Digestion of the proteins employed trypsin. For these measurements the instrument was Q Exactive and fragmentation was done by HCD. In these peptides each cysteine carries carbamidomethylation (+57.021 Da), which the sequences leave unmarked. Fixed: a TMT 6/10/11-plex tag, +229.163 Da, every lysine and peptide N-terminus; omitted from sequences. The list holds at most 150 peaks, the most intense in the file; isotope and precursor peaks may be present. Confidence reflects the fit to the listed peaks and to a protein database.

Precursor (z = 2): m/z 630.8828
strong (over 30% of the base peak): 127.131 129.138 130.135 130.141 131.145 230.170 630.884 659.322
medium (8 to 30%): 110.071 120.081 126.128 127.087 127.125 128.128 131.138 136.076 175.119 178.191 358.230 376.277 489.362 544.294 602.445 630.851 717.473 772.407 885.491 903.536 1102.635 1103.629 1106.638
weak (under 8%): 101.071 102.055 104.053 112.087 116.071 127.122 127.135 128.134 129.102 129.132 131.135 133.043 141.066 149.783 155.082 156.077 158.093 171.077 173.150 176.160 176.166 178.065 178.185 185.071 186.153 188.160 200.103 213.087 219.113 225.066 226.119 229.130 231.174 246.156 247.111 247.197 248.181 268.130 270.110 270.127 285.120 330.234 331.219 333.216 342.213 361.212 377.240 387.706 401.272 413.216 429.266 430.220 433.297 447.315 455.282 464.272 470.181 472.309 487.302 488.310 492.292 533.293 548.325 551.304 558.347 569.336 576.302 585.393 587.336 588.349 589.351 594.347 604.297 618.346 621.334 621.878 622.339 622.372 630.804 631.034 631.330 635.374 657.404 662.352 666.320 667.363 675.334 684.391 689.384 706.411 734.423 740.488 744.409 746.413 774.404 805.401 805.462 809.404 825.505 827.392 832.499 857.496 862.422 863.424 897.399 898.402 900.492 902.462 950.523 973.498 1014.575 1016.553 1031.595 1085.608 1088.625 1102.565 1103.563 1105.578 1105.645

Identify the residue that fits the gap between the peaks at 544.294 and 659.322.
Measured gap 115.028 versus residue mass 115.027: a match to aspartate (D).

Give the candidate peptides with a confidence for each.
QADDLLK
Reliability: 99%
Runners-up: none

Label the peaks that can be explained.
ion	m/z
y1+	376.277
y2+	489.362
y3+	602.445
y4+	717.473
y5+	832.499
y6+	903.536
b1+	358.230
b2+	429.266
b3+	544.294
b4+	659.322
b5+	772.407
b6+	885.491
a1+	330.234
a2+	401.272
a4+	631.330
a5+	744.409
a6+	857.496
precursor-H2O++	621.878
precursor-NH3++	622.372
precursor++	630.884
immonium Q	101.071
whole tag	230.170
tag reporter	126.128
tag reporter	127.122
tag reporter	127.125
tag reporter	127.131
tag reporter	127.135
tag reporter	128.128
tag reporter	128.134
tag reporter	129.132
tag reporter	129.138
tag reporter	130.135
tag reporter	130.141
tag reporter	131.135
tag reporter	131.138
tag reporter	131.145
whole tag M+1	231.174

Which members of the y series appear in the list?
y1, y2, y3, y4, y5 and y6.